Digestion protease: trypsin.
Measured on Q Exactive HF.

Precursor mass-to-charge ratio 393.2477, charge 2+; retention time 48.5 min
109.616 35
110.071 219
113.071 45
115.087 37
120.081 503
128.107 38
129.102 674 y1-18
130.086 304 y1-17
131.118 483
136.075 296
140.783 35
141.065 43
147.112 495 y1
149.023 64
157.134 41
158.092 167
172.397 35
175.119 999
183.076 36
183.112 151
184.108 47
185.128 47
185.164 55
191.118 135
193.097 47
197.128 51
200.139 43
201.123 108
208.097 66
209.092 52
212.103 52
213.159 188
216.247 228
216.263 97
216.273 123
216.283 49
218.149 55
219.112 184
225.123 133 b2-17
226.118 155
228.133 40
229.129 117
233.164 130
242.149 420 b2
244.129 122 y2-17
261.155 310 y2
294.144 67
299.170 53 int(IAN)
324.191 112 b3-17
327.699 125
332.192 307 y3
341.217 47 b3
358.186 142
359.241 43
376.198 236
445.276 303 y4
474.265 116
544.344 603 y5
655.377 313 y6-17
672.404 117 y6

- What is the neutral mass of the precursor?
  A neutral mass of 784.481 Da follows from (m/z − 1.00728) × 2.

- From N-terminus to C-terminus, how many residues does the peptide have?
  Residue count: 7.

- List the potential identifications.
  LQVIANK
Confidence: 0.99

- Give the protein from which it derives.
  Outer membrane efflux protein (NAMH_1440, B9L644, Nautilia profundicola), residues 151 to 157.